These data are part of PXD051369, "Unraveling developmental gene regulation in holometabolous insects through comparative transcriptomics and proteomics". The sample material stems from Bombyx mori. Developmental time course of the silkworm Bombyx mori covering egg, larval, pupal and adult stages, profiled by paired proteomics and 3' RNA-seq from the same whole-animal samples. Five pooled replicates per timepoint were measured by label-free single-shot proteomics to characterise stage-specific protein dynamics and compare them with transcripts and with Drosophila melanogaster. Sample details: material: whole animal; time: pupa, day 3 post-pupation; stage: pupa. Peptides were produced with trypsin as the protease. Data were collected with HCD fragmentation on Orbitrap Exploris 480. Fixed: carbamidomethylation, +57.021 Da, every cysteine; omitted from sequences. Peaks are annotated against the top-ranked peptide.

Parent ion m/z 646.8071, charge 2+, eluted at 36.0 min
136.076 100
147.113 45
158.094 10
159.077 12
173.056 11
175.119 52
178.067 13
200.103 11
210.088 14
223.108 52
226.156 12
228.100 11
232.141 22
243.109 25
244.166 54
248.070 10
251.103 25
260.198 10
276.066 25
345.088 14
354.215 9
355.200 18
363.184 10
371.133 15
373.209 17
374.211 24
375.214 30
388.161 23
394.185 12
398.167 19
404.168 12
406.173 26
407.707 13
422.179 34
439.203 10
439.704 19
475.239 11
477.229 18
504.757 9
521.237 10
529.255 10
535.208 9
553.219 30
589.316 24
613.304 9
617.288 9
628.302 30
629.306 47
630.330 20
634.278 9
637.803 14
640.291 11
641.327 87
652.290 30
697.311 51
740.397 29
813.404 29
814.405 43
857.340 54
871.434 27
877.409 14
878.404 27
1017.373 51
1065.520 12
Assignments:
  641.327 y6
  244.166 y2
  147.113 y1
  422.179 b4
  652.290 b6
  553.219 b5
  740.397 y7
  871.434 y8
  398.167 int PGDQ
  355.200 y3-NH3
  637.803 p-H2O++
  210.088 b2-H2O
  1065.520 y10
  394.185 a4
  226.156 y2-H2O
  404.168 b4-H2O
  228.100 b2
  200.103 a2
  535.208 b5-H2O
  504.757 y9++
  354.215 y3-H2O
  634.278 b6-H2O
Call: [+42.0106]-NAGHMVPGDQPK
Reliability: 80%
Alternatives: none in contention